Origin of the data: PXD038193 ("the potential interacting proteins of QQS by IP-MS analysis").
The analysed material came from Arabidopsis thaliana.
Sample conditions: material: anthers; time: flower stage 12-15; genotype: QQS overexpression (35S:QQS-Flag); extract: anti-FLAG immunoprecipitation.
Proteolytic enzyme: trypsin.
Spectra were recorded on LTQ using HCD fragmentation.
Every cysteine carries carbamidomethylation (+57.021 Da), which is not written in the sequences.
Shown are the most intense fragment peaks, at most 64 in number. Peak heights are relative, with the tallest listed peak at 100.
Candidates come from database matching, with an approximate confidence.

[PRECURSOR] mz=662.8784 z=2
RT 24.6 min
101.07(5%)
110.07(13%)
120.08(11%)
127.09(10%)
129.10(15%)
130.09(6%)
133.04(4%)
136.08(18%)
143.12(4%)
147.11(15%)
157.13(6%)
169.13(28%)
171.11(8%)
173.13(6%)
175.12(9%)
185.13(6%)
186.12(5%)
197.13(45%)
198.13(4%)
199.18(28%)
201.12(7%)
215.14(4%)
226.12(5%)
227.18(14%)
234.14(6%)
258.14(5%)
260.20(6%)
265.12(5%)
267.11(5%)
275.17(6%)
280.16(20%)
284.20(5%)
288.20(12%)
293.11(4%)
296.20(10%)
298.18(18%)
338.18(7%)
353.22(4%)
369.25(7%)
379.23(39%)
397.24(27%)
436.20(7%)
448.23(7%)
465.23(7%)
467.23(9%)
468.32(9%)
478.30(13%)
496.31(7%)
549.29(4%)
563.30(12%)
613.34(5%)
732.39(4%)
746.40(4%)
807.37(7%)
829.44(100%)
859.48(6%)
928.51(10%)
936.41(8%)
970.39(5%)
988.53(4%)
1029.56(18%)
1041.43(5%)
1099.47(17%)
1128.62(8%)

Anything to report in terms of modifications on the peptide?
Modifications to report: none.

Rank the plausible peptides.
VPVTVPAPVSSSGK 0.99

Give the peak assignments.
129.10 = y1-H2O, 130.09 = y1-NH3, 147.11 = y1, 169.13 = a2, 173.13 = internal VT-CO, 186.12 = y2-H2O, 197.13 = b2, 201.12 = internal VT, 280.16 = internal PVT-H2O, 296.20 = b3, 298.18 = internal PVT, 369.25 = a4, 379.23 = b4-H2O, 397.24 = b4, 465.23 = y5, 468.32 = a5, 478.30 = b5-H2O, 496.31 = b5, 613.34 = y13++, 732.39 = y8, 829.44 = y9, 928.51 = y10, 1029.56 = y11, 1128.62 = y12

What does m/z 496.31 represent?
Peak at m/z 496.31, assigned b5: the first 5 residues (VPVTV), charge 1+.

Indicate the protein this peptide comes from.
Calcyclin-binding protein (At1g30070, F4I4Q9), residues 51 to 64; number of other genes with the same peptide: 3.